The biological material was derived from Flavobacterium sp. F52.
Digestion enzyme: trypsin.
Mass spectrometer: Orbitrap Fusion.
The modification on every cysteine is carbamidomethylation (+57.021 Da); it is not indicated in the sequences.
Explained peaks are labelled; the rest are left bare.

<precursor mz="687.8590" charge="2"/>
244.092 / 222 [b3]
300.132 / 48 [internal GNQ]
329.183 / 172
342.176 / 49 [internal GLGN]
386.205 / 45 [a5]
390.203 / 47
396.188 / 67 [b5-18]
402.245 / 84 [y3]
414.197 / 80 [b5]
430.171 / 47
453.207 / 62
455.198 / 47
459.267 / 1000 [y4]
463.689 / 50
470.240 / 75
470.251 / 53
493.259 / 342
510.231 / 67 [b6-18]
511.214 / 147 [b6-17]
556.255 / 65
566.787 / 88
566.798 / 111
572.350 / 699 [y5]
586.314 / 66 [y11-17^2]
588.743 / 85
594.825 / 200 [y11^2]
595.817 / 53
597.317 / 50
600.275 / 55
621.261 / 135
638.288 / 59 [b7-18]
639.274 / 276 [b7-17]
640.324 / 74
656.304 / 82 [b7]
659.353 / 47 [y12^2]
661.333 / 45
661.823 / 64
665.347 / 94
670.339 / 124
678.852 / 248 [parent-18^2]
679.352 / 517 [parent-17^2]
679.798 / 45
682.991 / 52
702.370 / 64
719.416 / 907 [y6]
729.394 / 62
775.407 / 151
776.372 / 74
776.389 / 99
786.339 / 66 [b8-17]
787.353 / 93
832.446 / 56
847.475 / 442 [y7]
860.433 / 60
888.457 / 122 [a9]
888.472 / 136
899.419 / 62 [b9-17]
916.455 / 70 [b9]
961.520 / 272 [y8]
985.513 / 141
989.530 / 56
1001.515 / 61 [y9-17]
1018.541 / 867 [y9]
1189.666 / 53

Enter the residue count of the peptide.
It has 13 residues.

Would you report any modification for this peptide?
No, none to report.

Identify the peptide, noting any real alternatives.
GEGLGNQFLGNIR, 0.99